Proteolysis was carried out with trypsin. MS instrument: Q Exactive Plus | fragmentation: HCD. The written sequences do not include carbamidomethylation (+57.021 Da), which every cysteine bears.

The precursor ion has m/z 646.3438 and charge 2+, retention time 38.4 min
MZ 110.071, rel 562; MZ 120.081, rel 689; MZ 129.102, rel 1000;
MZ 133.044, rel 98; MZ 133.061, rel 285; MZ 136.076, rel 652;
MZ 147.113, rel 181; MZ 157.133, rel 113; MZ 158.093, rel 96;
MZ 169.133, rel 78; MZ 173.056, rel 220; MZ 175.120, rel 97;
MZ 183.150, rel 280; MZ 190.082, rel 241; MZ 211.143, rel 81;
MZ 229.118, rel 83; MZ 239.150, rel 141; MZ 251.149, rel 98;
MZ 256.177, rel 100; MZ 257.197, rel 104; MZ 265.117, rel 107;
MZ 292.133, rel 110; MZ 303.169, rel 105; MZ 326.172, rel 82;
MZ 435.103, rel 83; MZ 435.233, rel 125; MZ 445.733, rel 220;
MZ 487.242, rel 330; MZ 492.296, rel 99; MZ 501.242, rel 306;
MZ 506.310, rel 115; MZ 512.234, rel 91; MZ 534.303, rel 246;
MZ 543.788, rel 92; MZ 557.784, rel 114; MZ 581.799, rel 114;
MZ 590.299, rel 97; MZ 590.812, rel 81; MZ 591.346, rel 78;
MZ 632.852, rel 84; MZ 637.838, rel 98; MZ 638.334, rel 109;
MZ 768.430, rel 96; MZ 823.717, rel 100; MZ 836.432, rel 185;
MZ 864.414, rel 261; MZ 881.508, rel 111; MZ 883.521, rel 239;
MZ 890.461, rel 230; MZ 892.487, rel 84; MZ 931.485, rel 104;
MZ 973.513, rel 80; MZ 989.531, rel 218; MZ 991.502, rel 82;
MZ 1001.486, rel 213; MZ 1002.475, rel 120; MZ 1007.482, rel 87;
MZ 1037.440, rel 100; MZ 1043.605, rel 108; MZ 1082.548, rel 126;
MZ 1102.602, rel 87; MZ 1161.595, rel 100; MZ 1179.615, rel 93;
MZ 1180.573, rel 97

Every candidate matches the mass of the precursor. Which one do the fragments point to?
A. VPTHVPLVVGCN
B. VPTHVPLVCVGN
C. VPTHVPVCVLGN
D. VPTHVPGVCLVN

The peptide is VPTHVPVCVLGN (C).

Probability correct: 0.99
Ion assignments:
133.061 → y1+ +N
190.082 → y2+ +G
303.169 → y3+ +L
435.233 → b4+
534.303 → b5+ +V
890.461 → b8+ +PVC
445.733 → b8++
989.531 → b9+ +V
1102.602 → b10+ +L
173.056 → y2-NH3+
169.133 → a2+
506.310 → a5+
637.838 → precursor-NH3++
110.071 → imm. H
133.044 → imm. C(cam)
638.334 → precursor-NH3++ isotope